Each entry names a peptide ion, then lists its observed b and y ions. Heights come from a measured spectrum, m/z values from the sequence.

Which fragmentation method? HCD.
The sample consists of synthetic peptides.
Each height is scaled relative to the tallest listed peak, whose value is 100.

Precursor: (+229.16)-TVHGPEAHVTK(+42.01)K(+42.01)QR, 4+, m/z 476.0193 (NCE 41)
m/z=430.286 h=100 ion=b2, m/z=744.436 h=77 ion=y5, m/z=331.218 h=70 ion=b1, m/z=425.735 h=45 ion=b6 2+, m/z=175.119 h=37 ion=y1, m/z=461.253 h=36 ion=b7 2+
m/z=643.389 h=31 ion=y4, m/z=843.505 h=31 ion=y6, m/z=473.283 h=27 ion=y3, m/z=567.345 h=27 ion=b3, m/z=284.176 h=22 ion=b3 2+, m/z=312.687 h=22 ion=b4 2+
m/z=624.367 h=19 ion=b4, m/z=921.499 h=14 ion=b7, m/z=303.178 h=13 ion=y2, m/z=980.564 h=10 ion=y7, m/z=529.783 h=9 ion=b8 2+, m/z=850.462 h=9 ion=b6
m/z=490.785 h=8 ion=y7 2+, m/z=579.317 h=6 ion=b9 2+, m/z=667.862 h=6 ion=y11 2+

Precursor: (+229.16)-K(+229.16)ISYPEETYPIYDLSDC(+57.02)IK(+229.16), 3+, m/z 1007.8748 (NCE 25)
m/z=785.432 h=100 ion=b9 2+, m/z=1452.761 h=54 ion=y10, m/z=726.884 h=41 ion=y10 2+, m/z=703.900 h=38 ion=b8 2+, m/z=890.500 h=32 ion=b11 2+, m/z=851.449 h=23 ion=y5
m/z=1029.545 h=23 ion=b13 2+, m/z=1242.624 h=21 ion=y8, m/z=1079.560 h=18 ion=y7, m/z=1569.856 h=18 ion=b9, m/z=1086.087 h=17 ion=b14 2+, m/z=376.276 h=15 ion=y1
m/z=964.534 h=12 ion=y6, m/z=653.376 h=11 ion=b7 2+, m/z=649.390 h=10 ion=y3, m/z=764.417 h=10 ion=y4, m/z=808.416 h=10 ion=y11 2+, m/z=972.032 h=10 ion=b12 2+
m/z=833.958 h=9 ion=b10 2+, m/z=1129.604 h=9 ion=b15 2+, m/z=1187.117 h=7 ion=b16 2+, m/z=475.807 h=6 ion=b4 2+, m/z=950.608 h=6 ion=b4, m/z=1323.674 h=6 ion=b18 2+
m/z=1406.793 h=6 ion=b8, m/z=588.855 h=5 ion=b6 2+, m/z=1355.708 h=5 ion=y9, m/z=489.360 h=4 ion=y2, m/z=621.815 h=4 ion=y8 2+, m/z=1036.508 h=4 ion=y15 2+
m/z=1267.132 h=4 ion=b17 2+, m/z=1305.745 h=2 ion=b7, m/z=1615.824 h=2 ion=y11, m/z=787.544 h=1 ion=b3, m/z=1176.703 h=1 ion=b6, m/z=1716.872 h=1 ion=y12

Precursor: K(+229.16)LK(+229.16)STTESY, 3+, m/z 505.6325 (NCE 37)
m/z=623.892 h=100 ion=b7 2+, m/z=182.081 h=86 ion=y1, m/z=414.807 h=53 ion=b3 2+, m/z=269.113 h=47 ion=y2, m/z=559.371 h=47 ion=b6 2+, m/z=458.323 h=32 ion=b4 2+
m/z=508.847 h=29 ion=b5 2+, m/z=667.408 h=26 ion=b8 2+, m/z=471.349 h=11 ion=b2

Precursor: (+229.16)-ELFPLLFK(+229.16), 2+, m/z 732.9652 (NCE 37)
m/z=846.565 h=100 ion=y5, m/z=619.365 h=71 ion=b3, m/z=472.297 h=68 ion=b2, m/z=359.213 h=57 ion=b1, m/z=523.344 h=42 ion=y2, m/z=376.276 h=33 ion=y1
m/z=636.428 h=25 ion=y3, m/z=993.633 h=21 ion=y6, m/z=829.502 h=20 ion=b5, m/z=942.586 h=15 ion=b6, m/z=1106.718 h=9 ion=y7, m/z=749.512 h=8 ion=y4
m/z=716.418 h=6 ion=b4, m/z=1089.655 h=4 ion=b7, m/z=423.786 h=3 ion=y5 2+

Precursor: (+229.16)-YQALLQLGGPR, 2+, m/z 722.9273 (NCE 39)
m/z=393.234 h=100 ion=b1, m/z=705.413 h=98 ion=b4, m/z=592.329 h=80 ion=b3, m/z=521.292 h=74 ion=b2, m/z=818.497 h=51 ion=b5, m/z=946.556 h=42 ion=b6
m/z=1052.621 h=41 ion=y10, m/z=924.562 h=35 ion=y9, m/z=386.215 h=33 ion=y4, m/z=175.119 h=27 ion=y1, m/z=740.441 h=25 ion=y7, m/z=853.525 h=23 ion=y8
m/z=499.299 h=21 ion=y5, m/z=627.357 h=20 ion=y6, m/z=272.172 h=19 ion=y2, m/z=329.193 h=16 ion=y3, m/z=1059.640 h=10 ion=b7, m/z=1116.661 h=9 ion=b8
m/z=1173.683 h=7 ion=b9